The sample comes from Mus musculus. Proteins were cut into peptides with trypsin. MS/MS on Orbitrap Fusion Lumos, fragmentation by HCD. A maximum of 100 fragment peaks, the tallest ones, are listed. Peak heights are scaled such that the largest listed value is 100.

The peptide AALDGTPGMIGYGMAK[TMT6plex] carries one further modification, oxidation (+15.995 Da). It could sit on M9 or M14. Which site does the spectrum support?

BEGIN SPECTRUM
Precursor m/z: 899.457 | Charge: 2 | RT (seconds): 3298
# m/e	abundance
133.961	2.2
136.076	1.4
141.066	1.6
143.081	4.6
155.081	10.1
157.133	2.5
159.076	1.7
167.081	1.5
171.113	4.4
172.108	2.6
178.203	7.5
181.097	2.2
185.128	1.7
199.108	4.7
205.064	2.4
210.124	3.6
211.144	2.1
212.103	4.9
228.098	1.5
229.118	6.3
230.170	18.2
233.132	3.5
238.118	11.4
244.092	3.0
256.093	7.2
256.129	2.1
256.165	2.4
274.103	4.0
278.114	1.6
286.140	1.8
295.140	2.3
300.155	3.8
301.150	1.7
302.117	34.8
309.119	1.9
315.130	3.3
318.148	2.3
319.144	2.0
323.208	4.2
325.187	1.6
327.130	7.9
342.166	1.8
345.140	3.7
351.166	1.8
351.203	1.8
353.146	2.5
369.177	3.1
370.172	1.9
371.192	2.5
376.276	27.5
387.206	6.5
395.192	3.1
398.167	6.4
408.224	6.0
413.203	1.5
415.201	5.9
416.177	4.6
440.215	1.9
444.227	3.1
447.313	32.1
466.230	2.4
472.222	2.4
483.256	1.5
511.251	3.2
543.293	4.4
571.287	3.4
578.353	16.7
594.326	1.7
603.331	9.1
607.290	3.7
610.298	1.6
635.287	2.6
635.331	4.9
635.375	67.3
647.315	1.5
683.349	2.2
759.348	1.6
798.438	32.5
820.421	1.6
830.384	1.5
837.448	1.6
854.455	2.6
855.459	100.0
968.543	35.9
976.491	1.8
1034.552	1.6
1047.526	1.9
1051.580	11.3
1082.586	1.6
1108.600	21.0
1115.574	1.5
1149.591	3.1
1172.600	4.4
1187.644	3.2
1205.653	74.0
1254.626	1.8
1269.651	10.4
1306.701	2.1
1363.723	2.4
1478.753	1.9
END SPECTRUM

Site: M9. Peptide: AALDGTPGM[Oxidation]IGYGMAK[TMT6plex]. The fragment evidence, y4+ at 635.375, y6+ at 855.459 and y7+ at 968.543, agrees with M9 but not with M14.

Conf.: 99%
Peak annotations:
855.459 → y6+
1205.653 → y10-CH4SO+
635.375 → y4+
968.543 → y7+
302.117 → int. PGM[Oxidation]
798.438 → y5+
447.313 → y2+
376.276 → y1+
1108.600 → y9-CH4SO+
230.170 → whole tag
578.353 → y3+
238.118 → int. GTP-H2O
1051.580 → y8-CH4SO+
1269.651 → y10+
155.081 → int. PG
603.331 → y10-CH4SO++
256.093 → int. DGT-H2O
229.118 → int. LD
415.201 → int. PGM[Oxidation]I
635.331 → y10++
199.108 → int. TP
143.081 → b2+
1172.600 → y9+
171.113 → int. IG
274.103 → int. DGT
300.155 → int. ALD
511.251 → b6-H2O+
635.287 → int. PGM[Oxidation]IGY
157.133 → int. AL-CO
371.192 → b4+
1363.723 → y12-CH4SO+
205.064 → int. GM[Oxidation]
472.222 → int. PGM[Oxidation]IG
256.165 → b3+
318.148 → int. GM[Oxidation]I
181.097 → int. TP-H2O
256.129 → int. GTP
1306.701 → y11-CH4SO+
1478.753 → y13-CH4SO+
286.140 → int. LDG
185.128 → int. AL
159.076 → int. GT
278.114 → int. GYG
141.066 → int. GT-H2O
1115.574 → y8+
136.076 → immonium Y